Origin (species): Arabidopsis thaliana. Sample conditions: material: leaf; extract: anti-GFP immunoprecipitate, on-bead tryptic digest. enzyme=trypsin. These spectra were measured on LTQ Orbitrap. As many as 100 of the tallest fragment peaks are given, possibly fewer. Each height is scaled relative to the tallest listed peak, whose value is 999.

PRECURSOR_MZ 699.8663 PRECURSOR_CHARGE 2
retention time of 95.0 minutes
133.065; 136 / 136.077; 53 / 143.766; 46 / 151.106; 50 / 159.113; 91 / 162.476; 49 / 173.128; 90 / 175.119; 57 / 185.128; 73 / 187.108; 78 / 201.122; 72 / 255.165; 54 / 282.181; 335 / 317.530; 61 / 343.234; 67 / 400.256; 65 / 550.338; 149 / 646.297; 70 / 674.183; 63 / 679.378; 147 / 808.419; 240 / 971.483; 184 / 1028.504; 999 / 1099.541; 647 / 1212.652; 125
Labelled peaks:
* 175.119 = y1
* 550.338 = y4
* 679.378 = y5
* 808.419 = y6
* 971.483 = y7
* 1028.504 = y8
* 1099.541 = y9
* 187.108 = b2
* 282.181 = b3-H2O
* 159.113 = a2
* 173.128 = internal SL-CO
* 185.128 = internal LA
* 201.122 = internal SL
* 136.077 = immonium Y
Rank 1: VSLAGYEEYIVR 99%
Modifications: none
Elemental formula: C64H99N15O20
Calculated monoisotopic mass: 1397.7191 Da
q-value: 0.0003
Protein's organism: Arabidopsis thaliana
Order not shown by the fragments: V1-S2, Y9-V11